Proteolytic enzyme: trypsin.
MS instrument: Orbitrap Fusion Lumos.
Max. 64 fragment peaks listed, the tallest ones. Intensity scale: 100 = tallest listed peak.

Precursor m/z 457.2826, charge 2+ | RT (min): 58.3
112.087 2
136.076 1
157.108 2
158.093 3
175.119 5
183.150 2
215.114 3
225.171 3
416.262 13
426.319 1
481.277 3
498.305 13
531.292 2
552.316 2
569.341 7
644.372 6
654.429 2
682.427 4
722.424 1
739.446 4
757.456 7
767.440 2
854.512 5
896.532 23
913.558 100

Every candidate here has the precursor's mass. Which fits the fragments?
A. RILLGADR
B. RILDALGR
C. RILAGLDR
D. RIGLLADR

B (RILDALGR). b and y ion matches: 5 for A, 9 for B, 5 for C and 4 for D.

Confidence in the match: very strong, 99%
Fragment matches: y1 (175.119) | y4 (416.262) | y5 (531.292) | y6 (644.372) | y7 (757.456) | b4 (498.305) | b5 (569.341) | b6 (682.427) | b7 (739.446) | y1-18 (157.108) | y1-17 (158.093) | y2-17 (215.114) | b4-17 (481.277) | b5-17 (552.316) | b7-17 (722.424) | a6 (654.429) | precursor (913.558) | immonium R-17 (112.087)